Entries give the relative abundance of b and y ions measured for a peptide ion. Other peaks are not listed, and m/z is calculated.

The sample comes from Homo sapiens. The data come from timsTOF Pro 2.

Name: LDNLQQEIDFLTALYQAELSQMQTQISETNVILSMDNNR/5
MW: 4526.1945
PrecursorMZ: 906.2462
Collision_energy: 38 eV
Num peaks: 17
403.205 842 y3
425.198 881 y7 2+
456.245 441 b4
584.304 490 b5
649.272 568 y5
712.362 323 b6
736.304 627 y6
841.405 304 b7
849.388 833 y7
917.952 774 y16 2+
962.472 666 y8
981.981 264 y17 2+
1155.047 313 y20 2+
1175.584 215 y10
1216.584 999 b10
1430.716 255 b12
1501.753 852 b13

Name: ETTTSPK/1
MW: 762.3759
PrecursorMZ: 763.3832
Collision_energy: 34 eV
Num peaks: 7
331.198 999 y3
332.145 571 b3
432.245 749 y4
433.193 844 b4
533.293 761 y5
617.278 559 b6
634.341 119 y6

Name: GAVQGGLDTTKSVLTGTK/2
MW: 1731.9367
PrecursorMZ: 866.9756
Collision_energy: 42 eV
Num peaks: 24
228.134 569 b3
305.182 548 y3
356.193 516 b4
406.230 999 y4
470.236 687 b6
519.314 516 y5
583.320 752 b7
618.382 387 y6
698.347 333 b8
705.414 258 y7
799.394 505 b9
833.509 569 y8
934.557 408 y9
1028.537 107 b11
1035.604 537 y10
1115.569 118 b12
1150.631 612 y11
1214.638 440 b13
1263.715 935 y12
1320.737 548 y13
1327.722 419 b14
1377.758 440 y14
1428.769 129 b15
1505.817 247 y15

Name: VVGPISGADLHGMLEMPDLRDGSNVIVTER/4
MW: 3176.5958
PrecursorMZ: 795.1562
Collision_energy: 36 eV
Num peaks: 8
405.209 447 y3
674.358 623 b14 2+
679.873 482 y12 2+
681.393 976 b8
796.420 999 b9
851.433 729 y15 2+
974.527 623 y9
1066.527 717 y19 2+

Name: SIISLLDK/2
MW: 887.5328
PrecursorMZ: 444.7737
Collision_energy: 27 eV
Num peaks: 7
262.140 598 y2
314.207 235 b3
375.224 350 y3
488.308 465 y4
575.340 834 y5
688.424 999 y6
801.508 426 y7

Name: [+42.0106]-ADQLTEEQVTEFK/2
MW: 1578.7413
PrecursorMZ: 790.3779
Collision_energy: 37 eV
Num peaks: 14
357.140 401 b3
423.224 700 y3
470.225 999 b4
524.271 787 y4
571.272 456 b5
623.340 275 y5
700.315 315 b6
751.398 511 y6
829.357 692 b7
880.441 645 y7
1009.484 582 y8
1056.484 582 b9
1110.531 920 y9
1223.615 260 y10

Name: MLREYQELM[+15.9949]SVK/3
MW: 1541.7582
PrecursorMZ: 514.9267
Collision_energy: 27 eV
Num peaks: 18
297.170 520 y5 2+
333.213 414 y3
347.173 552 b5 2+
411.202 999 b6 2+
480.249 755 y4
530.276 463 b4
593.333 560 y5
605.783 528 b9 2+
649.299 536 b10 2+
649.824 487 y10 2+
693.339 690 b5
698.834 479 b11 2+
706.366 999 y11 2+
722.375 634 y6
821.397 81 b6
850.434 430 y7
950.440 422 b7
1063.524 309 b8

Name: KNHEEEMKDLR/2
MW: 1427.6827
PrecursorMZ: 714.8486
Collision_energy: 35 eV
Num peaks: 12
288.203 999 y2
509.247 858 b4
531.325 764 y4
662.365 482 y5
767.332 787 b6
791.408 329 y6
898.372 106 b7
920.451 341 y7
1049.493 576 y8
1141.494 940 b9
1186.552 811 y9
1300.595 329 y10

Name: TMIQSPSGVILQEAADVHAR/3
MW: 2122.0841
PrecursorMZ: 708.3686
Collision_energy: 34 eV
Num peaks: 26
233.095 560 b2
246.156 402 y2
346.180 491 b3
383.215 491 y3
434.717 349 y8 2+
474.238 296 b4
482.283 703 y4
555.289 338 y10 2+
561.270 729 b5
597.310 476 y5
668.347 751 y6
733.392 423 y14 2+
739.385 608 y7
745.355 243 b7
781.918 698 y15 2+
802.376 233 b8
825.434 819 y16 2+
868.427 544 y8
889.463 999 y17 2+
901.445 439 b9
946.005 497 y18 2+
996.486 846 y9
1014.529 127 b10
1109.570 497 y10
1222.654 63 y11
1378.744 148 y13